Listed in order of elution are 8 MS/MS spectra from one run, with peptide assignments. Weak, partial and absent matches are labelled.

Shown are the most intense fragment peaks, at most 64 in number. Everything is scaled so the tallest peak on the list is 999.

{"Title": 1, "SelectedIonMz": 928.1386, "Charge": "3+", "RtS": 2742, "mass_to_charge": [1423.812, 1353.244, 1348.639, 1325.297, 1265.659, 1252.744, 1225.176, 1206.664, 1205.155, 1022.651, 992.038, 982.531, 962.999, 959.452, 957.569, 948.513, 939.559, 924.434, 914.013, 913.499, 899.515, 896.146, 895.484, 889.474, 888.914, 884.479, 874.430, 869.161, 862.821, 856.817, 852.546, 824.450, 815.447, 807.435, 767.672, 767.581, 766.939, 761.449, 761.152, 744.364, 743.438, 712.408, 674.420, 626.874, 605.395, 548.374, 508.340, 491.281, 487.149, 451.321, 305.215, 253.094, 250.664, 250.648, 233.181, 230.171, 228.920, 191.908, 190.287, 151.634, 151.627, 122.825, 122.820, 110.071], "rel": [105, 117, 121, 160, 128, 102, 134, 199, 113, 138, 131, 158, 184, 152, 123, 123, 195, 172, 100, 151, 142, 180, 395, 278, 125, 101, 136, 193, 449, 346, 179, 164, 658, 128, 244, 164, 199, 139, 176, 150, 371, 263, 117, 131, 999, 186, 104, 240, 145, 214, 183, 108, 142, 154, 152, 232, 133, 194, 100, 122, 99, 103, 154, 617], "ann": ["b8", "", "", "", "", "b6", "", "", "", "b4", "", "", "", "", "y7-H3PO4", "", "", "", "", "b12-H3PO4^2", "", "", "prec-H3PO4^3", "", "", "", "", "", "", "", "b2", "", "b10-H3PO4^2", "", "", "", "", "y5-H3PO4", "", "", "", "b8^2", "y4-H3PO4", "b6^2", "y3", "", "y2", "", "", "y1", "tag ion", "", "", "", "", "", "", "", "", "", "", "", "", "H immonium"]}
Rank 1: (+304.21)-K(+304.21)DAVTEGNHS(+79.97)PVSS(+79.97)PGK(+304.21) (prob. 90%) / (+304.21)-K(+304.21)DAVTEGNHS(+79.97)PVS(+79.97)SPGK(+304.21) (prob. 10%)
The peaks do not settle the modification site.
Molecular formula: C95[13C]21H193N25[15N]6O42P2
Organism: Mus musculus
Order taken from the database: K1-D2, A3-V4, T5-E6, G7-N8, H9-S14

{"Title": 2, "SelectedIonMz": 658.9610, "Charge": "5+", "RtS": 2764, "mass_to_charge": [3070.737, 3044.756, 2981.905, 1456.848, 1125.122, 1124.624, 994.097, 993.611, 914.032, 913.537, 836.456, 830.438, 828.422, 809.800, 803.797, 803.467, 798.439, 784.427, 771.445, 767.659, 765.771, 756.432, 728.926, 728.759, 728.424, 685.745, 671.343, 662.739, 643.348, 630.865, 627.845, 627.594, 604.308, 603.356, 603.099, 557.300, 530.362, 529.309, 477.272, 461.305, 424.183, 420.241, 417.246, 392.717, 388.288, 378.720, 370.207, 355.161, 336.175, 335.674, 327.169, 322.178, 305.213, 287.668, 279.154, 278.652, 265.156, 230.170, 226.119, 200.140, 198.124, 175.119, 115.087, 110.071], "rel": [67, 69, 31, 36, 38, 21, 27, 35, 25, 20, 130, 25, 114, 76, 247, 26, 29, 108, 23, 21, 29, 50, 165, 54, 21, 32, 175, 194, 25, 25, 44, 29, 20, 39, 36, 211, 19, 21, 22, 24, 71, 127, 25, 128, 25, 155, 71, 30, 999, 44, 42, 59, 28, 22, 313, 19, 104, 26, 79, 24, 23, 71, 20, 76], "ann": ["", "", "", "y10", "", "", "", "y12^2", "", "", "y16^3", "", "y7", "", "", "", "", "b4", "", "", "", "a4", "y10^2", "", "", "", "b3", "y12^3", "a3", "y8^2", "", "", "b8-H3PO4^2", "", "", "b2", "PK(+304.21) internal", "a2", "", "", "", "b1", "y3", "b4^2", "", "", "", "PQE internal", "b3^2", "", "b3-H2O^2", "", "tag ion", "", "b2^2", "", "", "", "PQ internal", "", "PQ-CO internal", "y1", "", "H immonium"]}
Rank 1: (+304.21)-DHNIPQES(+79.97)PK(+304.21)PVK(+304.21)PQGELER (prob. 99%)
Molecular formula: C123[13C]21H236N33[15N]6O45P
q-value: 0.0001
Organism: Mus musculus
Order taken from the database: P5-S8, P9-K10, P11-V12, P14-E17, L18-E19

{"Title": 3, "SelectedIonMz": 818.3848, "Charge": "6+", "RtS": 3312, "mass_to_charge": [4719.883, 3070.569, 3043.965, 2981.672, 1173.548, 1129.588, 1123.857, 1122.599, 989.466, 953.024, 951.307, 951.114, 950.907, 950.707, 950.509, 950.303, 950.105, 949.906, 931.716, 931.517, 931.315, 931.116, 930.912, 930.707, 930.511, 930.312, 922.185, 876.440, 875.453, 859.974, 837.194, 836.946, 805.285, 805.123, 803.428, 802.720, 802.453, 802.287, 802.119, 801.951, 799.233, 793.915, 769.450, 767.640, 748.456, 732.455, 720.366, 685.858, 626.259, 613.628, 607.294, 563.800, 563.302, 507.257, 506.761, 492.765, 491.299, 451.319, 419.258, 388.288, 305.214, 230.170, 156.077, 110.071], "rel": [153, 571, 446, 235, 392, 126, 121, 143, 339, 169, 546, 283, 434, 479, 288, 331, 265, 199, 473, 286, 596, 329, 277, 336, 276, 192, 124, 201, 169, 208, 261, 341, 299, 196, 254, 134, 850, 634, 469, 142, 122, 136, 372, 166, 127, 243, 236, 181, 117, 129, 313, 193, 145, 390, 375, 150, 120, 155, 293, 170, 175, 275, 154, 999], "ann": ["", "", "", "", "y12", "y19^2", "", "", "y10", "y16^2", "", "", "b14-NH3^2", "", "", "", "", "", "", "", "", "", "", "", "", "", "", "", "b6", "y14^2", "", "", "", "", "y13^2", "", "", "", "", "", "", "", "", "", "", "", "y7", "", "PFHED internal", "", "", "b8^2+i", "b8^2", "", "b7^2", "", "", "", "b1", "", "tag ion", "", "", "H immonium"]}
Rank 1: (+304.21)-NPGSTNHIPFHEDS(+79.97)PC(+57.02)GSQNSSEHSVIK(+304.21)PSPGDSSGNLSR (prob. 60%) / (+304.21)-NPGSTNHIPFHEDSPC(+57.02)GSQNS(+79.97)SEHSVIK(+304.21)PSPGDSSGNLSR (prob. 15%) / (+304.21)-NPGSTNHIPFHEDSPC(+57.02)GS(+79.97)QNSSEHSVIK(+304.21)PSPGDSSGNLSR (prob. 10%)
The peaks do not settle the modification site.
Organism: Mus musculus

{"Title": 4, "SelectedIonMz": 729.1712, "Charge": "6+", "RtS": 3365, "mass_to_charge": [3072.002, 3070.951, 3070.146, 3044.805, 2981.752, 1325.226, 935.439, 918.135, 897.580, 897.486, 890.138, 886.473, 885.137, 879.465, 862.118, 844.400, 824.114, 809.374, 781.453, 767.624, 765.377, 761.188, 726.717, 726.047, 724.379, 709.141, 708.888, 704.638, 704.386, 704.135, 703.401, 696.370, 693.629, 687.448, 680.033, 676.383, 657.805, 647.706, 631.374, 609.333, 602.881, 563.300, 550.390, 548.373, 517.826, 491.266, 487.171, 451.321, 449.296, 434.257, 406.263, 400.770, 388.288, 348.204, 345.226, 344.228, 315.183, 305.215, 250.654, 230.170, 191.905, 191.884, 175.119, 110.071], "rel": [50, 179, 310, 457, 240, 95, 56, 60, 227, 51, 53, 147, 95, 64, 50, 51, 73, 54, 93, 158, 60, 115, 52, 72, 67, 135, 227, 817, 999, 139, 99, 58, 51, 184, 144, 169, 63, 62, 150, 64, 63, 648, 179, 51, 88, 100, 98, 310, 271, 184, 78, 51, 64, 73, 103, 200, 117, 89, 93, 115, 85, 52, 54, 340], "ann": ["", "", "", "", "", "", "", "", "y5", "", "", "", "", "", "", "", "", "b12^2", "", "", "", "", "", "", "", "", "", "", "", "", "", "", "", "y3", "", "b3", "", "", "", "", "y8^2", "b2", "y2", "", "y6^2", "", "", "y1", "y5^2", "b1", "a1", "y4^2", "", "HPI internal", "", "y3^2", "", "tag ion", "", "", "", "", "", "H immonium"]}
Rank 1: (+304.21)-EELNGAMEHTNSNESDSS(+79.97)PGRS(+79.97)PM(+15.99)QAVHPIHVK(+304.21) (prob. 30%) / (+304.21)-EELNGAMEHTNSNES(+79.97)DSSPGRS(+79.97)PM(+15.99)QAVHPIHVK(+304.21) (prob. 10%) / (+304.21)-EELNGAMEHTNSNESDS(+79.97)SPGRS(+79.97)PM(+15.99)QAVHPIHVK(+304.21) (prob. 10%) / (+304.21)-EELNGAMEHTNSNESDS(+79.97)S(+79.97)PGRSPM(+15.99)QAVHPIHVK(+304.21) (prob. 10%)
The peaks do not settle the modification site.

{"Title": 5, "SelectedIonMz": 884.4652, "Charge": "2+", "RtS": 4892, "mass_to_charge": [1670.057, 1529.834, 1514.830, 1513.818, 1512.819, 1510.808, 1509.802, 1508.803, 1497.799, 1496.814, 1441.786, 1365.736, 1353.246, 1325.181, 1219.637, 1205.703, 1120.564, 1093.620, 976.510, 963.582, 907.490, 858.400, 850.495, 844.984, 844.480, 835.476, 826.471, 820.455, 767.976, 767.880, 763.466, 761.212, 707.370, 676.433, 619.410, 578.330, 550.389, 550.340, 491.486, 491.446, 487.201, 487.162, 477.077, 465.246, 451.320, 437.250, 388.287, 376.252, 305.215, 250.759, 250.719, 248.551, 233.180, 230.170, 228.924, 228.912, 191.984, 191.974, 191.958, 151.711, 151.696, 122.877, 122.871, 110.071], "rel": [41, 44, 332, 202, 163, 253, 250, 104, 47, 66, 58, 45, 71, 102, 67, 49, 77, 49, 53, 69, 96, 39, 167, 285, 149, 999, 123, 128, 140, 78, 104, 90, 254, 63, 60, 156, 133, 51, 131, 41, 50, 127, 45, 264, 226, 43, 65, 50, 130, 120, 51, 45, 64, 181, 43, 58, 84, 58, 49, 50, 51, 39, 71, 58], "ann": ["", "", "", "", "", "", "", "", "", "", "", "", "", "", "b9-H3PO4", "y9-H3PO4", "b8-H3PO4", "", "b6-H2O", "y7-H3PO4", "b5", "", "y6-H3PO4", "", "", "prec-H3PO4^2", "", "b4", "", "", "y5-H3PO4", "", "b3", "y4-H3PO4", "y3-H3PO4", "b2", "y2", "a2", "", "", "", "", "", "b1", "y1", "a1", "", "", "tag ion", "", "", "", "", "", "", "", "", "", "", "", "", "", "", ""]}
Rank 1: (+304.21)-C(+57.02)IELSSGS(+79.97)VK(+304.21) (prob. 98%)
Molecular formula: C60[13C]14H129N14[15N]4O26PS
Organism: Mus musculus
Order taken from the database: S6-S8

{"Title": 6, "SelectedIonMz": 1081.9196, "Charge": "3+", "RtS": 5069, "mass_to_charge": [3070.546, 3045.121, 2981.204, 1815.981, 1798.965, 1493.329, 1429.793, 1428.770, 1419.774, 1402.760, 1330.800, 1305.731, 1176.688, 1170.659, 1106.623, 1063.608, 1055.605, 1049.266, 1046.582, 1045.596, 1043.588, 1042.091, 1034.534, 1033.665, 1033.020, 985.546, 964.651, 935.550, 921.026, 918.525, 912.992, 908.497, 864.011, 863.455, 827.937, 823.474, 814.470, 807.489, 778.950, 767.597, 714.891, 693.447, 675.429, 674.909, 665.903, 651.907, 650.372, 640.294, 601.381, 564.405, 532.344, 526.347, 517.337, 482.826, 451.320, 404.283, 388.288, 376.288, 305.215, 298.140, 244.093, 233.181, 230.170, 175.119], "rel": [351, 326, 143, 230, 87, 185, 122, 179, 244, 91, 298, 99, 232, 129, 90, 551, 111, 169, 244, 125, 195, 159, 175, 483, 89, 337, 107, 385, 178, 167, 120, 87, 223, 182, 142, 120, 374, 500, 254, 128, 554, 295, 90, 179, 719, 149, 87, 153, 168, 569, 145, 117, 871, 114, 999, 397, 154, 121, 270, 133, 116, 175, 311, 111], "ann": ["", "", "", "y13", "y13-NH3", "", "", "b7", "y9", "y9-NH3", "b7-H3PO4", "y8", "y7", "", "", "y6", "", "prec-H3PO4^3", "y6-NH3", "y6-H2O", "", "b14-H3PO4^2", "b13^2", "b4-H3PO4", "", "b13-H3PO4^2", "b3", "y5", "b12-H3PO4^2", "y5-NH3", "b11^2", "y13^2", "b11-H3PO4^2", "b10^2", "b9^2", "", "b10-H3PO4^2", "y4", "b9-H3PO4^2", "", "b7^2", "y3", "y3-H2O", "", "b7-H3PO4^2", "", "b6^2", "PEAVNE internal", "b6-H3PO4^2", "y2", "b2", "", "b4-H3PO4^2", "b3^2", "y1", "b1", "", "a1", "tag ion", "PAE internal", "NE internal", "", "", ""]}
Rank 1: (+304.21)-VQK(+304.21)S(+79.97)PAEPEAVNEIQQNELK(+304.21) (prob. 99%)
Molecular formula: C120[13C]21H235N30[15N]6O47P
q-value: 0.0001
Organism: Mus musculus
Order taken from the database: S4-A6, P8-E9

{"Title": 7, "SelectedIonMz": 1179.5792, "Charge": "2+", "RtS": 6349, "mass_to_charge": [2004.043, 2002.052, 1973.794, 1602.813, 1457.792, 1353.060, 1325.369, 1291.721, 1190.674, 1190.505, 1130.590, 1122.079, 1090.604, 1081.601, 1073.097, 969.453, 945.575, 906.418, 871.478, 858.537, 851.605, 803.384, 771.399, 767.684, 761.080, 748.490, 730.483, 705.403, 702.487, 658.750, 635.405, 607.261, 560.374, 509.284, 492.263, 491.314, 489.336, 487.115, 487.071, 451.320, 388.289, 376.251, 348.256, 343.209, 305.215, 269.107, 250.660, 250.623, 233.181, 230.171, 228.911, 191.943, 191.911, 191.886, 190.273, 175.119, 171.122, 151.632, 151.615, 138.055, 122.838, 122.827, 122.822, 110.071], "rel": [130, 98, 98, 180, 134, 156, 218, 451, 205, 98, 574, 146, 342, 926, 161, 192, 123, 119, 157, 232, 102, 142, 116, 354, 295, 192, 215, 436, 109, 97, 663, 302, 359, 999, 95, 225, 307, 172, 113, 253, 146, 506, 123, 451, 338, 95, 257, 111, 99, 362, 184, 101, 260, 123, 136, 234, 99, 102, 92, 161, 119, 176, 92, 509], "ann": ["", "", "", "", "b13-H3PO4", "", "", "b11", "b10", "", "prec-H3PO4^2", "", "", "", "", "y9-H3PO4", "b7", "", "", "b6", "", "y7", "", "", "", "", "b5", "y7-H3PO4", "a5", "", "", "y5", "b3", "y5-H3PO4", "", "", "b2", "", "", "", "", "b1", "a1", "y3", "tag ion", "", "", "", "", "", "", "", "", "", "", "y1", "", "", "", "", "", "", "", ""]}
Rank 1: (+304.21)-ALAGLQSSSATPS(+79.97)PVPS(+79.97)PAR (prob. 99%)
Molecular formula: C89[13C]7H163N25[15N]2O37P2
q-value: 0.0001
Organism: Mus musculus
Order taken from the database: G4-L5, S8-A10, P12-S13, P14-V15, P16-S17, P18-A19

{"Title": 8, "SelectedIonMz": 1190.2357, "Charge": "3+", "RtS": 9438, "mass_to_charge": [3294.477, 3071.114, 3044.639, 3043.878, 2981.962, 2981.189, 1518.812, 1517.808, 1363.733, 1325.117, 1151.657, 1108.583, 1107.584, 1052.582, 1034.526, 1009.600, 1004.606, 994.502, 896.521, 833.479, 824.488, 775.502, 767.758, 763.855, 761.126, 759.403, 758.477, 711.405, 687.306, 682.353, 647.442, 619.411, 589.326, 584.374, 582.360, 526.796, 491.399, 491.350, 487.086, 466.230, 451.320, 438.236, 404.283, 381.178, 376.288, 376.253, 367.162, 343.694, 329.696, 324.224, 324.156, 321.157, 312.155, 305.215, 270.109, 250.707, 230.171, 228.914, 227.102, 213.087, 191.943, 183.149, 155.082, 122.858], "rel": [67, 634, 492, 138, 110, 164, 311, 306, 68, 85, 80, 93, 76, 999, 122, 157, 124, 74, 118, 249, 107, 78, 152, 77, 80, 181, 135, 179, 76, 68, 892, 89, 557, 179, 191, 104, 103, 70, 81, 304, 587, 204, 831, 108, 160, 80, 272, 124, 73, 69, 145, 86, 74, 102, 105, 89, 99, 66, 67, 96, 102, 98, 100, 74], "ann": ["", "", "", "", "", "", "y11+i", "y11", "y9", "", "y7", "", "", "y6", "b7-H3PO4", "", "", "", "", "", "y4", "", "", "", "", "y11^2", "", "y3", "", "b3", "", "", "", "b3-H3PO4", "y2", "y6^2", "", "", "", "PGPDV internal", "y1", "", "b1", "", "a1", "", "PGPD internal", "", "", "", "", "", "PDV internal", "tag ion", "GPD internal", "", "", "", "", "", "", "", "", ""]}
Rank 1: (+304.21)-VPT(+79.97)PS(+79.97)SVTSAETSSQQPGPDVPMLEMK(+304.21) (prob. 40%) / (+304.21)-VPT(+79.97)PSS(+79.97)VTSAETSSQQPGPDVPMLEMK(+304.21) (prob. 35%)
The peaks do not settle the modification site.

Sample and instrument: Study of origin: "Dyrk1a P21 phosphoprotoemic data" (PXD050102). Species sampled: Mus musculus. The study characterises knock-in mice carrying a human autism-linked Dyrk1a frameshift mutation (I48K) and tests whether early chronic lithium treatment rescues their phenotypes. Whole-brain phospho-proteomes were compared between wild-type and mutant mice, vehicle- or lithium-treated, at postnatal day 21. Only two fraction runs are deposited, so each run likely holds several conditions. Sample details: material: whole brain; time: postnatal day 21; extract: phosphopeptide immunoaffinity enrichment. Digestion protease: trypsin. The peptide ions were fragmented by HCD; the mass spectrometer was Orbitrap Fusion.